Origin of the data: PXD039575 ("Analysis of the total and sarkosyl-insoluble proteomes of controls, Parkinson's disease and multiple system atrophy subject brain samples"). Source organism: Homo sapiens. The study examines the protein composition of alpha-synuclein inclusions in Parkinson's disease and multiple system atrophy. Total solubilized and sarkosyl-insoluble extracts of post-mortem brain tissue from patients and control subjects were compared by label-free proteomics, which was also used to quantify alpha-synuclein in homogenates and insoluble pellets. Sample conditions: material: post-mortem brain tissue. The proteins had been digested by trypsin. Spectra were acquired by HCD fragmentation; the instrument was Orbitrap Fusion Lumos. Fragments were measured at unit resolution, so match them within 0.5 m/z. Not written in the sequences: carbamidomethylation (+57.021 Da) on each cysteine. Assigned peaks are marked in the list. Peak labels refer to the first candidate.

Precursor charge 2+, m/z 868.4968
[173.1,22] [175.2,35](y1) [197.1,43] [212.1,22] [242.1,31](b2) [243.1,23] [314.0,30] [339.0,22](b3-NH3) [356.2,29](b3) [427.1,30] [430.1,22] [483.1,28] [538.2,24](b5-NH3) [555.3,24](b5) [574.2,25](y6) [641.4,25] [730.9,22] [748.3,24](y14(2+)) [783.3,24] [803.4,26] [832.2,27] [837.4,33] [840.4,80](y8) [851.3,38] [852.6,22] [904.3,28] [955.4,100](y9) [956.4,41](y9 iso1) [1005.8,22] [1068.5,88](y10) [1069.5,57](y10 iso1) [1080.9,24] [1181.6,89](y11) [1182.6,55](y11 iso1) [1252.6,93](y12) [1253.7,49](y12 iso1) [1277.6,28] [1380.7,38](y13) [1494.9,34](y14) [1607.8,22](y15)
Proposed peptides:
- KLNQALLDLH(ox)ALGSAR | likely, 70%
Neutral mass: 1734.979 Da